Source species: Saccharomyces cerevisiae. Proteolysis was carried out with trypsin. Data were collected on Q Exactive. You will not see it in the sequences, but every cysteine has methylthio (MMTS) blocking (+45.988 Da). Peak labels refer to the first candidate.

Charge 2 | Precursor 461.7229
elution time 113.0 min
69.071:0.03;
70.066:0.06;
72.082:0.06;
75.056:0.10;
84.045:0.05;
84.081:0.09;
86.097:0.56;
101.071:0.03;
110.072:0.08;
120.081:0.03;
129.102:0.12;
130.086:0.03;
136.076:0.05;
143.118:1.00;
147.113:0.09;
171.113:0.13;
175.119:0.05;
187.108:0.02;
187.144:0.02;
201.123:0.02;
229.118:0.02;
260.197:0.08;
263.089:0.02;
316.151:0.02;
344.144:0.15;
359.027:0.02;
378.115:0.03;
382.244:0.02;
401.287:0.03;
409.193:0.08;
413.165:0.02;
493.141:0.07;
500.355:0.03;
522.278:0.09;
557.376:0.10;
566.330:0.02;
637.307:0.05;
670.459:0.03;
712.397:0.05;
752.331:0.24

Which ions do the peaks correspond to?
[(147.113, "y1 +K"), (260.197, "y2 +L"), (409.193, "y3 +C"), (522.278, "y4 +L"), (637.307, "y5 +D"), (752.331, "y6 +D"), (171.113, "b2 +GI"), (129.102, "y1-H2O"), (130.086, "y1-NH3"), (143.118, "a2"), (201.123, "int ID-CO"), (229.118, "int ID"), (263.089, "int LC"), (344.144, "int IDD"), (378.115, "int DLC"), (493.141, "int DDLC"), (84.081, "imm K-NH3"), (86.097, "imm L/I")]

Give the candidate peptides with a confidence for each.
1. GIDDLCLK: high

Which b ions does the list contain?
b2.

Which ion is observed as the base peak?
m/z 143.118 is labelled a2, which refers to the first 2 residues (GI), charge 1+, minus CO.

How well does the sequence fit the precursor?
The deviation from the calculated m/z of 461.7223 is +1.4 ppm.